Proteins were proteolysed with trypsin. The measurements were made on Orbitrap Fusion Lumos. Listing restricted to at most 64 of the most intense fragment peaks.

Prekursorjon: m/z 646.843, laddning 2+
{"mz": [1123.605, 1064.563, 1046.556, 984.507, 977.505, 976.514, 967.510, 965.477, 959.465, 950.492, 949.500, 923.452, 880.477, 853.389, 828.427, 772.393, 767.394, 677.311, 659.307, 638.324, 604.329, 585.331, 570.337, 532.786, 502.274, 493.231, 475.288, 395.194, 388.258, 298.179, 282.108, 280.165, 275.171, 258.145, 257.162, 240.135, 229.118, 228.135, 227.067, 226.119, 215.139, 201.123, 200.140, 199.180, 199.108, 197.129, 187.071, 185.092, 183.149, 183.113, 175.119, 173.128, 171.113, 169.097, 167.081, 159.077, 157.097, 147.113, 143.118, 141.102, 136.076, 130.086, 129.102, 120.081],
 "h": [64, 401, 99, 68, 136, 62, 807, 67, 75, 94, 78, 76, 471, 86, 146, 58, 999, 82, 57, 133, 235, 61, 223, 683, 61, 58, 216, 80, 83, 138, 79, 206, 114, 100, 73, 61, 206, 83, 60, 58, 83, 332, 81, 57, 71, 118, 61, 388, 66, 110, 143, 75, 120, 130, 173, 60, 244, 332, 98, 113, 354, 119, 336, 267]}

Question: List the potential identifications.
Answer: LDPSIYESLQK (99%)

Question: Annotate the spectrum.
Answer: 767.394 (y6); 967.510 (y8); 532.786 (y9++); 880.477 (y7); 1064.563 (y9); 185.092 (internal-PS); 136.076 (imm(Y)); 129.102 (y1-H2O); 147.113 (y1); 201.123 (a2); 157.097 (internal-PS-CO); 604.329 (y5); 475.288 (y4); 229.118 (b2); 167.081 (internal-PS-H2O); 298.179 (a3); 638.324 (p-NH3++); 130.086 (y1-NH3); 275.171 (y2); 258.145 (y2-NH3); 1046.556 (y9-H2O); 950.492 (y8-NH3); 388.258 (y3); 677.311 (internal-PSIYES); 395.194 (b4-H2O); 949.500 (y8-H2O); 257.162 (y2-H2O); 493.231 (internal-SIYE)

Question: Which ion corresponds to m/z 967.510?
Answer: You are looking at y8 at m/z 967.510, which corresponds to the last 8 residues (SIYESLQK), charge 1+.